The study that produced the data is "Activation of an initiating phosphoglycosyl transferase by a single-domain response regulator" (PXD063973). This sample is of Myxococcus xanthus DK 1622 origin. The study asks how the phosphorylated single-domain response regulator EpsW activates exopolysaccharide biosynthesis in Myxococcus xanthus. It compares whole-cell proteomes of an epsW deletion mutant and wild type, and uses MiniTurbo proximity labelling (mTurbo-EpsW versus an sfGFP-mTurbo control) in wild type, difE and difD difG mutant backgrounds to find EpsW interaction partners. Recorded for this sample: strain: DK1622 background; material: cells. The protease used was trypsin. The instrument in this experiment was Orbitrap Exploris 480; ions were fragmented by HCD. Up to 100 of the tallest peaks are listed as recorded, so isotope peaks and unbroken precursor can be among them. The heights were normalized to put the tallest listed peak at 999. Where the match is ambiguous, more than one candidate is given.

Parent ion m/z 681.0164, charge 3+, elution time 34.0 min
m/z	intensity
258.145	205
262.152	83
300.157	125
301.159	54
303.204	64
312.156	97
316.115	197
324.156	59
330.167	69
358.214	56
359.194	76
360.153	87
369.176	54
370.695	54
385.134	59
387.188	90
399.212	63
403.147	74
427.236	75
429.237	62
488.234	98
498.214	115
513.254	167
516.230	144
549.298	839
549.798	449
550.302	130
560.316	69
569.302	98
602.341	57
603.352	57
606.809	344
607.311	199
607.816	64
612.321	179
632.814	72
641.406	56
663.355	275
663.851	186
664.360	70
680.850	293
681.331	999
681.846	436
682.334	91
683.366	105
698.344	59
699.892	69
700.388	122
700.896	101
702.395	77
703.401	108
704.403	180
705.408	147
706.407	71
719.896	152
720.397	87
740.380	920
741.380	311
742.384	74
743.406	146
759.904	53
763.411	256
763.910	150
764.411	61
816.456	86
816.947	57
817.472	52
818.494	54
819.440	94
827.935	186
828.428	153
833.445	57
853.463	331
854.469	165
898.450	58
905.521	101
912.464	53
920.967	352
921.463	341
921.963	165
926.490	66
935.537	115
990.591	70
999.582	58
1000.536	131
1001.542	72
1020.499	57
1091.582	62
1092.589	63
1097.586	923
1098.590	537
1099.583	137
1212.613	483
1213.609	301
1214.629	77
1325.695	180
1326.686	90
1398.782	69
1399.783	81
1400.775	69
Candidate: SLGEESLIDPFLGAVNHSR - very high
Molecular formula: C89H141N25O30
Calculated mass: 2040.0276 Da
Precursor error: -0.1 ppm
Intensity explained: 66%
Bond coverage: 16 of 18
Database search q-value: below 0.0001
Protein's organism: Myxococcus xanthus
Explained peaks:
mz,ion
258.15,b3
262.15,y2
300.16,int LGE
301.16,int LGE 13C
312.16,int ESL-H2O
316.12,int GEE
330.17,int ESL
358.21,int PFL
359.19,a4
369.18,b4-H2O
370.70,y7++
387.19,b4
399.21,y3
403.15,int GEES
427.24,y8++
429.24,int SLID
488.23,a5
498.21,b5-H2O
513.25,y4
516.23,b5
549.30,y10++
549.80,y10++ 13C
550.30,y10++ 13C2
606.81,y11++
607.31,y11++ 13C
607.82,y11++ 13C2
612.32,y5
663.36,y12++
683.37,y6
698.34,b7-H2O
719.90,y13++
720.40,y13++ 13C
740.38,y7
741.38,y7 13C
742.38,y7 13C2
763.41,y14++
763.91,y14++ 13C
764.41,y14++ 13C2
827.94,y15++
853.46,y8
854.47,y8 13C
920.97,y17++
921.46,y17++ 13C
921.96,y17++ 13C2
1000.54,y9
1001.54,y9 13C
1097.59,y10
1098.59,y10 13C
1212.61,y11
1213.61,y11 13C
1325.70,y12